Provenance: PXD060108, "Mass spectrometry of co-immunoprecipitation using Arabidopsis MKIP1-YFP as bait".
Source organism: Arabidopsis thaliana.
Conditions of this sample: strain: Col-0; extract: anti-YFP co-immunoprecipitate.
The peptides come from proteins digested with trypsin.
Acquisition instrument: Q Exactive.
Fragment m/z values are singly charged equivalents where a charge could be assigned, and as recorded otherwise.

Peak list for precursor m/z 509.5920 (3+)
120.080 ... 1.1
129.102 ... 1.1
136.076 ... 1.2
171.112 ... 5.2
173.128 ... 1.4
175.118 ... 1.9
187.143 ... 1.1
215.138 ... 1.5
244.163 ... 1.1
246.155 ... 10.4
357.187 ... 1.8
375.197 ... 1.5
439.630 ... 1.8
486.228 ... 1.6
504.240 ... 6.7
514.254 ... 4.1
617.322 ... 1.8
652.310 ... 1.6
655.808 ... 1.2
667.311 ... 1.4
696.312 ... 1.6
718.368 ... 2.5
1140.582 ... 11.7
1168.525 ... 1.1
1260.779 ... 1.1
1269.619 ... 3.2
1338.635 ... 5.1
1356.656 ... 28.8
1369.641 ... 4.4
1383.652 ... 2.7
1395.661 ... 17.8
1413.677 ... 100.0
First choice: no reliable match
Neutral mass: 1525.754 Da